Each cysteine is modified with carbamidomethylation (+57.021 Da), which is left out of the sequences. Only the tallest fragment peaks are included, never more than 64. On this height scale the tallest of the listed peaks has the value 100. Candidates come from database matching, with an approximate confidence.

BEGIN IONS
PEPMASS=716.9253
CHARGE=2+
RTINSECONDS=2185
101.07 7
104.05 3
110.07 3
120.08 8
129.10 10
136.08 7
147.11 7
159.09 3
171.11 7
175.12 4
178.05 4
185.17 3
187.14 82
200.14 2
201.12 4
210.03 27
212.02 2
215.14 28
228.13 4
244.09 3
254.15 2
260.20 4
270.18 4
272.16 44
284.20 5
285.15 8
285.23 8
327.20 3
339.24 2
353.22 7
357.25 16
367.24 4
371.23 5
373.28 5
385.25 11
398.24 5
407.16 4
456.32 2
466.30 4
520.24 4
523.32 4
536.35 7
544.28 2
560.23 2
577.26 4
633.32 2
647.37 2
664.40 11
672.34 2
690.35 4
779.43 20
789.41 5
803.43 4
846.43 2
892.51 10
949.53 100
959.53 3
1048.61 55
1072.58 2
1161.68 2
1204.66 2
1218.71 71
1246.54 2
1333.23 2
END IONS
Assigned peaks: 147.11 -> y1 | 260.20 -> y2 | 373.28 -> y3 | 536.35 -> y4 | 664.40 -> y5 | 779.43 -> y6 | 892.51 -> y7 | 949.53 -> y8 | 1048.61 -> y9 | 1161.68 -> y10 | 1218.71 -> y11 | 215.14 -> b2 | 272.16 -> b3 | 385.25 -> b4 | 129.10 -> y1-H2O | 254.15 -> b3-H2O | 367.24 -> b4-H2O | 466.30 -> b5-H2O | 523.32 -> b6-H2O | 187.14 -> a2 | 357.25 -> a4 | 171.11 -> internal IG | 244.09 -> internal DQ | 270.18 -> internal GLV | 284.20 -> internal IGL | 327.20 -> internal GLVG | 407.16 -> internal DQY | 520.24 -> internal IDQY | 101.07 -> immonium Q | 136.08 -> immonium Y
Putative peptide: TIGLVGIDQYLLK, high, 99%
Mods: none
Chemical formula: C67H113N15O19
Calculated monoisotopic mass: 1431.8337 Da
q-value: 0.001
Species: Acanthamoeba castellanii
Peptide ends: one end was not made by the enzyme

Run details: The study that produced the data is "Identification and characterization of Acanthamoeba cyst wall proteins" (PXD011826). Sample: Acanthamoeba castellanii str. Neff. Sample details: strain: Neff; material: purified mature cyst walls. The digest was prepared with trypsin.